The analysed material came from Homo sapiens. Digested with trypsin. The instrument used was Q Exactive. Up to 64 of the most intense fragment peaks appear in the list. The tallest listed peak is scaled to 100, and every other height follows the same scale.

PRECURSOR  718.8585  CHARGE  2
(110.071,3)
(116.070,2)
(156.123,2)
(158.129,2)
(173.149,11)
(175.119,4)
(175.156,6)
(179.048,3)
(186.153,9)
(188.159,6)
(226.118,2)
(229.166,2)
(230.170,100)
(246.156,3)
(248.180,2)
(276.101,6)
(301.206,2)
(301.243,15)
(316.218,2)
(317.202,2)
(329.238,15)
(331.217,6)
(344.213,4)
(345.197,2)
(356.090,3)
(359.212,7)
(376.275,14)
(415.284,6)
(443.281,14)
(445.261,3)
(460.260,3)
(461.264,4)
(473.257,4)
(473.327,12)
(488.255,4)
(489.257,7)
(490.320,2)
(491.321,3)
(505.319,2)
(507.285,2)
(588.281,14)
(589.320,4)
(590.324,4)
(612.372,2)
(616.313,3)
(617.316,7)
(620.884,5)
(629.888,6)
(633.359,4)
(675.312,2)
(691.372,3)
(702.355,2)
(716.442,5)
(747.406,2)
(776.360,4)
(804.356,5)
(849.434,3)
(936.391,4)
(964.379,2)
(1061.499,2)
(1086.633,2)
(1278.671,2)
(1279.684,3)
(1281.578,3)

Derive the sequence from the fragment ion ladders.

The precursor, m/z 718.8585 with charge state 2+, has neutral mass 1435.702 Da.

y ladder from the C-terminus, baseline water + proton = 19.018:
y1 376.275: +357.257 = K(+229.16)
y2 473.327: +97.052 = P
y3 633.359: +160.032 = C(+57.02)
y5 849.434: +216.075 = a gap that fits D + T, or E + S (order open)
From the end of the y ladder to the whole peptide (MH+): 587.28 = an unresolved gap

b ions: N-terminus first, starting mass one proton (1.007):
b1 345.197: +344.190 = D with the terminal +229.16
b2 473.257: +128.060 = Q
b3 588.281: +115.024 = D
b5 804.356: +216.075 = a gap that fits D + T, or E + S (order open)
b6 964.379: +160.023 = C(+57.02)
Remainder from the last b ion to MH+ minus water: 454.32 = a gap that fits K(+229.16) + P (order open)

The steps fix [+229.1629]-DQD[216.075 Da]C[+57.0215]PK[+229.1629], where a mass stands for residues that they leave open.

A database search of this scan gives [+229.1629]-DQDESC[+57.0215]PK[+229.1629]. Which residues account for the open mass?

ES weighs 216.075, for the gap of 216.075.
The peptide's calculated mass is 1435.702 Da.

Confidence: confident
Fragment assignments: 376.275 -> y1, 473.327 -> y2, 633.359 -> y3, 849.434 -> y5, 345.197 -> b1, 473.257 -> b2, 588.281 -> b3, 804.356 -> b5, 964.379 -> b6, 317.202 -> a1, 445.261 -> a2, 776.360 -> a5, 936.391 -> a6, 230.170 -> tag ion